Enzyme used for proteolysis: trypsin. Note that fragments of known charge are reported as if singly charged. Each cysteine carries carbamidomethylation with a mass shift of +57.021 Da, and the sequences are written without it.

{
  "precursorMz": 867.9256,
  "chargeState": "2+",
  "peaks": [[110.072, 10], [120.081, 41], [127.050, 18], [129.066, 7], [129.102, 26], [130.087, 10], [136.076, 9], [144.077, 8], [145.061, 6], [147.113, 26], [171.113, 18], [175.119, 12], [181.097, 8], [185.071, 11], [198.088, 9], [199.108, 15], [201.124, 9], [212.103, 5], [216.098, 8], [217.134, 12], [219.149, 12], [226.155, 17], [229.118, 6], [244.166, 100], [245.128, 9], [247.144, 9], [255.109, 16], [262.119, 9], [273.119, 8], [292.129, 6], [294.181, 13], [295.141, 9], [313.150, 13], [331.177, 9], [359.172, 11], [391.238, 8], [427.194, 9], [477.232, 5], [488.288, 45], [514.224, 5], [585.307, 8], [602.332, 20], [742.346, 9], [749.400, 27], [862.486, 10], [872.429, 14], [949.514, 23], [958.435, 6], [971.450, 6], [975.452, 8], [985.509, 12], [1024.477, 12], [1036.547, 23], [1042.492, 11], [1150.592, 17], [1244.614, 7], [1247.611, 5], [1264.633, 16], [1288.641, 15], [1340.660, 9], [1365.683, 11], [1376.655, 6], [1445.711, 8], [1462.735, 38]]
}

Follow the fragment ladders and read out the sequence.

The neutral mass is 1733.837 Da for the 2+ precursor at m/z 867.9256.

y series read C-terminus first; origin at water plus a proton (19.018):
y1 147.113: +128.095 = K
y2 244.166: +97.053 = P
y3 391.238: +147.072 = F
y4 488.288: +97.050 = P
y5 602.332: +114.044 = N
y6 749.400: +147.068 = F
y7 862.486: +113.086 = L/I
y8 949.514: +87.028 = S
y9 1036.547: +87.033 = S
y10 1150.592: +114.045 = N
y11 1264.633: +114.041 = N
y12 1365.683: +101.050 = T
y13 1462.735: +97.052 = P
From the final y ion to the whole peptide (MH+): 272.11 = a gap, not read here

b ladder, starting at 1.007 for a proton, read from the N-terminus:
b2 145.061: +144.054 = a mass that would fit G + S
b3 273.119: +128.058 = Q

That gives [gap 144.054]QPTNNSSLFNPFPK; these steps do not settle the rest. Each L may be isoleucine.

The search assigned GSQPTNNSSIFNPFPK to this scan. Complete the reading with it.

- GS: calculated 144.053, observed 144.054
The whole peptide comes to 1733.837 Da, against 1733.837 measured.

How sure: 99%
Interpreted peaks: 120.081 -> F immonium, 127.050 -> b2-H2O, 129.102 -> y1-H2O, 130.087 -> y1-NH3, 145.061 -> b2, 147.113 -> y1, 171.113 -> int. PT-CO, 181.097 -> int. PT-H2O, 198.088 -> int. SQ-H2O, 199.108 -> int. PT, 201.124 -> int. SI, 212.103 -> int. NP, 216.098 -> int. SQ, 226.155 -> y2-H2O, 244.166 -> y2, 245.128 -> a3, 255.109 -> b3-H2O, 262.119 -> int. FN, 273.119 -> b3, 295.141 -> int. SQP-H2O, 313.150 -> int. SQP, 359.172 -> int. FNP, 391.238 -> y3, 427.194 -> int. PTNN, 488.288 -> y4, 514.224 -> int. PTNNS, 585.307 -> y5-NH3, 602.332 -> y5, 749.400 -> y6, 862.486 -> y7, 949.514 -> y8, 1036.547 -> y9, 1150.592 -> y10, 1247.611 -> y11-NH3, 1264.633 -> y11, 1365.683 -> y12, 1445.711 -> y13-NH3, 1462.735 -> y13